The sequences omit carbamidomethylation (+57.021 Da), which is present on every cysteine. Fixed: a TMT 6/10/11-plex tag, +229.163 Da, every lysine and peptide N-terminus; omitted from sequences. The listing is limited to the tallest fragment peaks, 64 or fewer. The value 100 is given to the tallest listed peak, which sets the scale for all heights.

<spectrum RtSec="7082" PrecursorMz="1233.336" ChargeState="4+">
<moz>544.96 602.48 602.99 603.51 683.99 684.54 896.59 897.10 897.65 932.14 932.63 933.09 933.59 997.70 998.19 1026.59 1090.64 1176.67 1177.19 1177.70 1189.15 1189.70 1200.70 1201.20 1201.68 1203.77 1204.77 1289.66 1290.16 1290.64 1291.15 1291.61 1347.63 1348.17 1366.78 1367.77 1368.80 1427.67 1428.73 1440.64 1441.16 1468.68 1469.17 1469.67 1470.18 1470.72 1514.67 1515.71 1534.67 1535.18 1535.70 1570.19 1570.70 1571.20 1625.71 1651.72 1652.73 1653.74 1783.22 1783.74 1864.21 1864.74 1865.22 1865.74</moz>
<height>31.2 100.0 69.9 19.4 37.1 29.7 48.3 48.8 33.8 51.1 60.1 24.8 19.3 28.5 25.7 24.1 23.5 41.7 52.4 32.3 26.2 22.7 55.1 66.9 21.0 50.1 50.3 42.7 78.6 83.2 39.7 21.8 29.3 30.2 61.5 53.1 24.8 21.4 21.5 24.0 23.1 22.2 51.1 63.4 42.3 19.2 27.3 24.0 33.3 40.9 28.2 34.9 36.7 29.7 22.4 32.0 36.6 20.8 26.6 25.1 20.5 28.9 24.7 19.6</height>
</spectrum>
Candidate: KGELSDDYPSLQAMGWDGNEVGSFHVHSGAWVCSQ[+0.9840]FPGYR
Match probability: 0.55
Other possibilities: KGELSDDYPSLQAMGWDGN[+0.9840]EVGSFHVHSGAWVCSQFPGYR 0.10; KGELSDDYPSLQAMGWDGNEVGSFHVHSGAWVCSQFPGYR isolated at M+1 0.05; another sequence or form 0.30
Measured neutral mass: 4929.315 Da
Explained peaks under the best match: 1428.73 -> y12, 1652.73 -> y14 +HS, 1090.64 -> y19^2+, 1204.77 -> y21^2+ +EV, 1290.16 -> y23^2+ +GN, 1347.63 -> y24^2+ +D, 1440.64 -> y25^2+ +W, 1469.17 -> y26^2+ +G, 1534.67 -> y27^2+ +M, 1570.19 -> y28^2+ +A, 1783.22 -> y32^2+, 1189.15 -> y32^3+, 1864.74 -> y33^2+ +Y, 544.96 -> b6^2+, 1203.77 -> b7 +D, 602.48 -> b7^2+, 1366.78 -> b8 +Y, 683.99 -> b8^2+, 896.59 -> b12^2+, 932.14 -> b13^2+ +A, 997.70 -> b14^2+ +M, 1176.67 -> b17^2+ +GWD, 1625.71 -> y29-NH3^2+ or y29-H2O^2+, 1367.77 -> b8 13C, 1653.74 -> y14 13C

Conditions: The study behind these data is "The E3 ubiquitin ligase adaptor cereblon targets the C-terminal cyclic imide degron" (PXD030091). The study's record names Homo sapiens and Bos taurus. Conditions of this sample: material: eye lens; extract: tryptic peptides, high-pH reversed-phase fraction; fraction: 4. The enzyme used for digestion was trypsin. Note that the data were acquired on Orbitrap Fusion Lumos with CID fragmentation. Fragment masses are of low resolution, good to about 0.5 m/z.